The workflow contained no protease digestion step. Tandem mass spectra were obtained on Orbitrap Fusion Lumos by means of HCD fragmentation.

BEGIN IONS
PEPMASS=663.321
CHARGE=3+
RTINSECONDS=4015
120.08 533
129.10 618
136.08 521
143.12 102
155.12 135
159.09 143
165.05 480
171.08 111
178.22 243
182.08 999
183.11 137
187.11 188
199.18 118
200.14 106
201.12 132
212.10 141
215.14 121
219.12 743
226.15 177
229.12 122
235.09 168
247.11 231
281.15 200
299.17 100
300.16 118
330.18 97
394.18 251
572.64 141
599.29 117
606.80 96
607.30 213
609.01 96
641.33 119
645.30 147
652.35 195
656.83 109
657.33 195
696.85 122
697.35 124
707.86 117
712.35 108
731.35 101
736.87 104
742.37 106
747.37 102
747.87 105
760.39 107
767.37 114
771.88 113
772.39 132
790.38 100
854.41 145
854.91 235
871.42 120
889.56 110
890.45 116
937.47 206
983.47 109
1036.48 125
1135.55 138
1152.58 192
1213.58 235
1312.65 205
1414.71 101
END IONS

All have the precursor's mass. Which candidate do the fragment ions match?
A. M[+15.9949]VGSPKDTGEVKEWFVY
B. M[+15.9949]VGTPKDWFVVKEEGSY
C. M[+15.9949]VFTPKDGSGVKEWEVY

C, which is M[+15.9949]VFTPKDGSGVKEWEVY. Matched b and y fragment ions: 6 for A, 3 for B and 10 for C.

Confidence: firm
Matched peaks: 120.08 immonium F; 136.08 immonium Y; 159.09 immonium W; 182.08 y1; 183.11 b2-CH4SO; 219.12 a2; 247.11 b2; 281.15 y2; 330.18 b3-CH4SO; 394.18 b3; 696.85 b13^2; 697.35 b13^2 iso1; 747.37 y13^2; 747.87 y13^2 iso1; 854.41 b15^2; 854.91 b15^2 iso1; 871.42 y15^2; 1036.48 b10; 1135.55 b11